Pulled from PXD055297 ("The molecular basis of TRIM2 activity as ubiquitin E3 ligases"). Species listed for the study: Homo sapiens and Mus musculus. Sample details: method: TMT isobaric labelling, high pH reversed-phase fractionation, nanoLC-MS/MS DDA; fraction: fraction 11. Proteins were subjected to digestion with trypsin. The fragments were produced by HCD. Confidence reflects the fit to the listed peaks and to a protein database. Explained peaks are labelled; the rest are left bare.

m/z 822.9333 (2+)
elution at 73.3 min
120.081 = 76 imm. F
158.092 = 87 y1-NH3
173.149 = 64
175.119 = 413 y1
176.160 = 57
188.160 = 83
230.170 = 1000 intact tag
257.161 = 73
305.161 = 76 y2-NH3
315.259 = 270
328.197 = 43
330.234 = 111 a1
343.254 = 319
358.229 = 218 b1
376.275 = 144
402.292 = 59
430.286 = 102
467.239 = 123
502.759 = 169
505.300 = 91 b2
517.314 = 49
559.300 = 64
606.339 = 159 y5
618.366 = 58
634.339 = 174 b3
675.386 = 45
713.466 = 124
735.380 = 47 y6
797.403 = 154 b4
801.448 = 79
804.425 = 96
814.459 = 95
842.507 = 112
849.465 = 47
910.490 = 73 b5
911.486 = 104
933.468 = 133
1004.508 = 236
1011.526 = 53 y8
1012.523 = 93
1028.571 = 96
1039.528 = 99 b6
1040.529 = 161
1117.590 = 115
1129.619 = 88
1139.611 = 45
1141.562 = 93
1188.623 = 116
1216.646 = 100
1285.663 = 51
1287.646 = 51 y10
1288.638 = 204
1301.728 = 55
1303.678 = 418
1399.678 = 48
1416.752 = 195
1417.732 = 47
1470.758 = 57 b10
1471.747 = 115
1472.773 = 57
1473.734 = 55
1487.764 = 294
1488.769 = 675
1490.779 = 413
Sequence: [TMT6plex]-QFEYIEVGQFR
Probability correct: 99%
Calculated mass: 1643.8510 Da | Precursor mass error: +0.6 ppm | Intensity explained: 32%